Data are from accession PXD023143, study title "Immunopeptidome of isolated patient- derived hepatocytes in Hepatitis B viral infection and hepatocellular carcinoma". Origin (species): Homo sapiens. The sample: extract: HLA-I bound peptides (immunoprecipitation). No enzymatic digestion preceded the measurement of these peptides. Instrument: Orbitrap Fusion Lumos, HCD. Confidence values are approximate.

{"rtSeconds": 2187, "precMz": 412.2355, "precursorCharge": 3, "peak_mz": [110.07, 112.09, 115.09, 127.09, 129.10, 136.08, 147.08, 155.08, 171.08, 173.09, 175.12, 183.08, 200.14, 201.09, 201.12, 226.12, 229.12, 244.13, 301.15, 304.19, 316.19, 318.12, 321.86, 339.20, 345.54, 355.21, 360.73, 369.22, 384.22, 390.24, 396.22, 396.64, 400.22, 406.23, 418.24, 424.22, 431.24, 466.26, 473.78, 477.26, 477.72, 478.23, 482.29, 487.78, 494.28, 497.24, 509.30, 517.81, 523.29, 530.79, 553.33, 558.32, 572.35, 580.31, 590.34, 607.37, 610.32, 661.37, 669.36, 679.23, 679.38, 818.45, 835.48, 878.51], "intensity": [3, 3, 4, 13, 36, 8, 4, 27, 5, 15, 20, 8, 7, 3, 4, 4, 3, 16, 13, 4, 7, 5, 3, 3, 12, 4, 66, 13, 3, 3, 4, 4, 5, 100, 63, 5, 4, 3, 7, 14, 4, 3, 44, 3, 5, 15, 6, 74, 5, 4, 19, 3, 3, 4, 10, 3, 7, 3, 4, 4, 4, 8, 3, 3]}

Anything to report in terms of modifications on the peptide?
Negative.

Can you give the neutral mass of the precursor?
Taking the proton mass 1.00728 off the m/z and then multiplying by 3 gives 1233.685 Da.

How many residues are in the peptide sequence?
The peptide has 10 residues.

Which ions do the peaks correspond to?
112.09 Imm-R-NH3; 136.08 Imm-Y; 173.09 a_2; 175.12 y_1; 183.08 b_2-H2O; 200.14 int. AK; 201.09 b_2; 201.12 int. DL-CO; 229.12 int. DL; 244.13 a_3; 304.19 y_4++; 321.86 y_7+++; 345.54 y_8+++; 360.73 y_5++; 369.22 y_9+++; 400.22 b_4; 406.23 p-H2O+++; 418.24 y_6++; 473.78 y_7-NH3++; 477.26 y_3-NH3; 482.29 y_7++; 494.28 y_3; 497.24 b_5-H2O; 509.30 y_8-NH3++; 517.81 y_8++; 530.79 b_9++; 553.33 y_9++; 590.34 y_4-NH3; 607.37 y_4; 610.32 b_6-H2O; 818.45 y_6-NH3; 835.48 y_6

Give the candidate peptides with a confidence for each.
1) EAAKDLLYRR, probability 0.99